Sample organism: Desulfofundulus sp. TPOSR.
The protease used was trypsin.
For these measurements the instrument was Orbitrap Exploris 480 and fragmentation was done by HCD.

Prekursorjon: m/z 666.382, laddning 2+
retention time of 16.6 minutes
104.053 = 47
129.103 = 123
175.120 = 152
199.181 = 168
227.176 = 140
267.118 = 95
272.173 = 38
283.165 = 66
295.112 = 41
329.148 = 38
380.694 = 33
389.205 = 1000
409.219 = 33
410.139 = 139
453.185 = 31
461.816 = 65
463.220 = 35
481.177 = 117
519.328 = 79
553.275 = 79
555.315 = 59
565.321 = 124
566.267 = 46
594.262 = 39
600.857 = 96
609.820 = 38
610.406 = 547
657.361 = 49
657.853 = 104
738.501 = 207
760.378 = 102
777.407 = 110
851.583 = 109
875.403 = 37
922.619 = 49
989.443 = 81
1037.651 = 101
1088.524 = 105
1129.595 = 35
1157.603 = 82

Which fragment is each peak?
104.053 -> Imm-M, 175.120 -> y1, 267.118 -> a2, 272.173 -> y2, 295.112 -> b2, 410.139 -> b3, 453.185 -> a4, 461.816 -> y8²⁺, 463.220 -> internal YDAL, 481.177 -> b4, 519.328 -> y9²⁺, 566.267 -> a5, 594.262 -> b5, 600.857 -> y10²⁺, 610.406 -> y5, 738.501 -> y6, 851.583 -> y7, 922.619 -> y8, 1037.651 -> y9

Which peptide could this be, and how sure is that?
MYDALKPIKPR
Confidence in the match: confident, 99%
Likely also present: LIVNDPDRAYR, charge 2, m/z 666.36; its peaks: 227.176 -> b2, 409.219 -> y3, 555.315 -> b5, 565.321 -> y4, 777.407 -> y6, 1157.603 -> b10